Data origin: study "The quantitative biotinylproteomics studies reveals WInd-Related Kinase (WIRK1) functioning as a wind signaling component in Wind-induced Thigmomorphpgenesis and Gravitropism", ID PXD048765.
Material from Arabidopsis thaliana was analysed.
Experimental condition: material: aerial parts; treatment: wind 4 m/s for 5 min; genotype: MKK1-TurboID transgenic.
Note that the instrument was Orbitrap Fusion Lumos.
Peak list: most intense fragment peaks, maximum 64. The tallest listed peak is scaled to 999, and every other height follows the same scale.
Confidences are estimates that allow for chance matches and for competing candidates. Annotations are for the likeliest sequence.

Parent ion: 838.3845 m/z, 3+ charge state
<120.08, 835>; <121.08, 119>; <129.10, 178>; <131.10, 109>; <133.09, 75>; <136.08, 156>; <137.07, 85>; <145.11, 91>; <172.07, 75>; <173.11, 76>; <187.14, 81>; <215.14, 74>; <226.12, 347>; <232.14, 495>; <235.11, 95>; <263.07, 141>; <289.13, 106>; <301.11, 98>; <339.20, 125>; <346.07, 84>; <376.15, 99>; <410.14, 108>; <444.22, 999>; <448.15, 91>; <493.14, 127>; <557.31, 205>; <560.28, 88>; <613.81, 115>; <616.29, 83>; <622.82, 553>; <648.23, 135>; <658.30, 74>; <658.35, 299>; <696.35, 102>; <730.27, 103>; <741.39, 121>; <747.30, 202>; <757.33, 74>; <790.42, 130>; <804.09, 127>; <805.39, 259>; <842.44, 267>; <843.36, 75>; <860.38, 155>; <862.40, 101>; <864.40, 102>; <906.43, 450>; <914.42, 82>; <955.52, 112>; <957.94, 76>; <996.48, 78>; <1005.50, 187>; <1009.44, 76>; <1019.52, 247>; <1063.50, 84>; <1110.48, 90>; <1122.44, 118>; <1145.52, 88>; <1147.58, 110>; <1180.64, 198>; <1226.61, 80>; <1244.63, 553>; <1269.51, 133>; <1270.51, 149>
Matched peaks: y2 +GR = 232.14 | y4 +PD = 444.22 | y5 +L = 557.31 | y6 +T = 658.35 | y7 +M[Oxidation] = 805.39 | y8 +T = 906.43 | y9 +L = 1019.52 | y10 +Q = 1147.58 | y11 +P = 1244.63 | y11++ = 622.82 | y12++ +F = 696.35 | b2 +GN = 172.07 | b3 +E = 301.11 | b4 +M[Oxidation] = 448.15 | b6 +AE = 648.23 | b7 +V = 747.30 | b8 +L = 860.38 | b10 +M[Oxidation]D = 1122.44 | b11 +F = 1269.51 | y7-CH4SO = 741.39 | y8-CH4SO = 842.44 | y9-CH4SO = 955.52 | y11-CH4SO = 1180.64 | y11-H2O = 1226.61 | y11-H2O++ = 613.81 | b7-NH3 = 730.27 | b8-NH3 = 843.36 | internal LT-CO = 187.14 | internal LT = 215.14 | internal PQ = 226.12 | internal M[Oxidation]D = 263.07 | internal PQL = 339.20 | internal LM[Oxidation]D = 376.15 | internal M[Oxidation]DF = 410.14 | imm(F) = 120.08 | b11 isotope = 1270.51
Putative IDs:
1. GNEM[Oxidation]AEVLM[Oxidation]DFPQLTM[Oxidation]TLPDGR (0.99)
Formula: C105H169N27O38S3 | Theoretical neutral mass: 2512.1284 Da | Protein's organism: Arabidopsis thaliana | Observed mass: 2512.132 Da | Order taken from the database: G1-N2, A5-E6, M9-D10, P19-D20, G21-R22